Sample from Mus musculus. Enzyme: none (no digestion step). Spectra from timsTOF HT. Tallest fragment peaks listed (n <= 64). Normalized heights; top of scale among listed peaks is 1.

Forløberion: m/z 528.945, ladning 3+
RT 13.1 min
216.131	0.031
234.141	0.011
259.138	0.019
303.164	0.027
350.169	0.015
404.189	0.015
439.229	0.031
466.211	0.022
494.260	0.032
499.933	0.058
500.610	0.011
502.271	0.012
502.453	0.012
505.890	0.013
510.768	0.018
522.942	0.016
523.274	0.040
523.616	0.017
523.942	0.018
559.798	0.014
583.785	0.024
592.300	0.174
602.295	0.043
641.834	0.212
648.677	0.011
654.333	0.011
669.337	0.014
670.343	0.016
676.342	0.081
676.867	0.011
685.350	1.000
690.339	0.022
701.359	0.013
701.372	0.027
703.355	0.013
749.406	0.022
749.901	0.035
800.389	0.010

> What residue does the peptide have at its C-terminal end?
That is arginine (R).

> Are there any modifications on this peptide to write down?
Modifications to report: none.

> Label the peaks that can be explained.
- y3 +YTR, 439.229
- y4 +Y, 602.295
- y5 +V, 701.359
- y7++ +YR, 510.768
- y8++ +Y, 592.300
- y9++ +V, 641.834
- y10++ +S, 685.350
- y11++ +K, 749.406
- y11+++, 499.933
- b2 +SK, 216.131
- b3 +S, 303.164
- y2-NH3, 259.138
- y8-NH3++, 583.785
- y10-H2O++, 676.342
- parent-H2O+++, 522.942
- parent-NH3+++, 523.274
- internal SVY, 350.169
- y11++ isotope, 749.901

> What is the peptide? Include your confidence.
SKSVYYRVYYTR
Confidence: very strong, 99%
Other candidates: nothing close